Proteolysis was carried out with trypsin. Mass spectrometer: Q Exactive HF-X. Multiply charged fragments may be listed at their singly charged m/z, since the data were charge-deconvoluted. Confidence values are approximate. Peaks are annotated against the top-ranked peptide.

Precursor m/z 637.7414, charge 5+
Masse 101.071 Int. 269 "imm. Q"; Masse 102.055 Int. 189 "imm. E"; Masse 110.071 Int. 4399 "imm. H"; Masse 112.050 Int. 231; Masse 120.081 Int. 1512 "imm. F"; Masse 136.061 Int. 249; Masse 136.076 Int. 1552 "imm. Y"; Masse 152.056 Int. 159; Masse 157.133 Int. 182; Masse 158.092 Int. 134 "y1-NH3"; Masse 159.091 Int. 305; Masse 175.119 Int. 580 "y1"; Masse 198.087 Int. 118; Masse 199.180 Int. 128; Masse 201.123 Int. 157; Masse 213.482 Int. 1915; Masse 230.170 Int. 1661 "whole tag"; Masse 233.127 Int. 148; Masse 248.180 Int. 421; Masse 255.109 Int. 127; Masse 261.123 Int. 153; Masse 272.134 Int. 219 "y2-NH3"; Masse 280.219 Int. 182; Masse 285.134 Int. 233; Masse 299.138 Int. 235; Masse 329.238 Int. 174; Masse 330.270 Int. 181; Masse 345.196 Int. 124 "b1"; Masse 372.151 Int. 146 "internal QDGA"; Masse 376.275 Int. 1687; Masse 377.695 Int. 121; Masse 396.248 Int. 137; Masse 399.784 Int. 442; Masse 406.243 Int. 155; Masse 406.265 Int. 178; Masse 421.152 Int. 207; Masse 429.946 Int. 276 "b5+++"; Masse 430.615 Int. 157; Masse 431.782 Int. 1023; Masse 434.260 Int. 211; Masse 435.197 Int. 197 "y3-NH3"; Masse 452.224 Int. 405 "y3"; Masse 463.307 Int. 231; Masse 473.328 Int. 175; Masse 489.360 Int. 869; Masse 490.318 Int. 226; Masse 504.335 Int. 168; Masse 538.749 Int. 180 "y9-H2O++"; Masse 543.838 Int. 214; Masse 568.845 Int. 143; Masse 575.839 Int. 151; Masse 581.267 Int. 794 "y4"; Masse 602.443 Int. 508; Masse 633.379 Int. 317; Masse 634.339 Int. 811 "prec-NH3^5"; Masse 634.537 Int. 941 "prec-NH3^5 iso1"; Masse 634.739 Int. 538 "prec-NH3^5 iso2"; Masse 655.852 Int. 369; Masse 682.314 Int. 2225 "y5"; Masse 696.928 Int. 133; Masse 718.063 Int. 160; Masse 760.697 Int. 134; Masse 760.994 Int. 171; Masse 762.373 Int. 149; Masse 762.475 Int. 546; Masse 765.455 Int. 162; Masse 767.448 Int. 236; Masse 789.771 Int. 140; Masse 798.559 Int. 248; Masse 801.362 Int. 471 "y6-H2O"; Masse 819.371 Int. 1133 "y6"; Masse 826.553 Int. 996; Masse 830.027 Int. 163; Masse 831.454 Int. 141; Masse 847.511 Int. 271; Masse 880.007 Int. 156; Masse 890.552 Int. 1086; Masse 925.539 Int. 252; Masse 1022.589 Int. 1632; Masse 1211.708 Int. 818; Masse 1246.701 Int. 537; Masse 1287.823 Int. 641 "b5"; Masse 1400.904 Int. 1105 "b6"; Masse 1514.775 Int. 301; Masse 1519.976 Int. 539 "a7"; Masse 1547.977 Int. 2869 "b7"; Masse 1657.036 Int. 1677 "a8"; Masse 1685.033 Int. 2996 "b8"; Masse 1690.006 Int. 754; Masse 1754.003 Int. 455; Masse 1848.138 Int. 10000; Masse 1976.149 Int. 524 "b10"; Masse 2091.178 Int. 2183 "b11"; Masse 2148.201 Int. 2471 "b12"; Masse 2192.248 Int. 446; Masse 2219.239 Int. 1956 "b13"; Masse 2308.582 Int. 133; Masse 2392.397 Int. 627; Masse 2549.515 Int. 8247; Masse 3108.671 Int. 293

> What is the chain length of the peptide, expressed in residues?
Length: 20 residues.

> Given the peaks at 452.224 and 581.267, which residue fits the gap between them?
The step is 129.043; glutamate (E) has residue mass 129.043 and matches it.

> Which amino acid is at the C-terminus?
Arginine (R).

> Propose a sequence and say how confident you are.
(tmt)-DK(tmt)K(tmt)VELFHYQDGAFHTEYNR
Conf.: high, 99%
Could also be: none in contention

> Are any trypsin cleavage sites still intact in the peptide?
The peptide has 2, after K2 and K3.